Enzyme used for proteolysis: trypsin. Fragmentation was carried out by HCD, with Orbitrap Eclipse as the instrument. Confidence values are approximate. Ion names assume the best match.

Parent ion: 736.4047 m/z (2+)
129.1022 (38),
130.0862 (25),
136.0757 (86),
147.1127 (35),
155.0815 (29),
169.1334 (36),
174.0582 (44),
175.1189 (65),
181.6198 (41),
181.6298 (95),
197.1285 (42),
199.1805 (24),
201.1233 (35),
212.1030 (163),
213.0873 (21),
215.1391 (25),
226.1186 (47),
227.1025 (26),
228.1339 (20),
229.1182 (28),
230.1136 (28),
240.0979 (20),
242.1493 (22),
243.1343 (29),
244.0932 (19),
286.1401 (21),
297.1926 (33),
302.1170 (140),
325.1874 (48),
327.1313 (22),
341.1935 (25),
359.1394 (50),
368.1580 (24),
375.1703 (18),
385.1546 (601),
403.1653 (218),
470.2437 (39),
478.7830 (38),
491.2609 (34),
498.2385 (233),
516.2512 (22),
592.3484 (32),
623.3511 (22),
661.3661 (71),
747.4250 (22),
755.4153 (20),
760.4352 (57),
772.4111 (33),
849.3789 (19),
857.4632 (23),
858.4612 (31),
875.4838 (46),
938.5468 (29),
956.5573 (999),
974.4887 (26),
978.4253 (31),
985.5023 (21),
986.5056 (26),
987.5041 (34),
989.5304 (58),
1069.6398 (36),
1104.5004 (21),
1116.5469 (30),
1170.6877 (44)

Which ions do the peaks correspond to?
147.1127 is y1 +K | 491.2609 is y4 +GTW | 661.3661 is y6 +GL | 760.4352 is y7 +V | 956.5573 is y9 +PV | 478.7830 is y9++ | 1069.6398 is y10 +I | 1170.6877 is y11 +T | 174.0582 is b1 +[Acetyl]-M | 302.1170 is b2 +Q | 403.1653 is b3 +T | 516.2512 is b4 +I | 129.1022 is y1-H2O | 130.0862 is y1-NH3 | 938.5468 is y9-H2O | 385.1546 is b3-H2O | 498.2385 is b4-H2O | 375.1703 is a3 | 169.1334 is int PV-CO | 197.1285 is int PV | 212.1030 is int QT-H2O | 215.1391 is int TI | 228.1339 is int GLG | 230.1136 is int QT

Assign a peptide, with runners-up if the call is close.
[Acetyl]-MQTIPVVGLGTWK, probability 0.99

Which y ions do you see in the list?
y1, y4, y6, y7, y9, y10 and y11.

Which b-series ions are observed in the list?
b1, b2, b3 and b4.

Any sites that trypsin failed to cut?
Count: 0.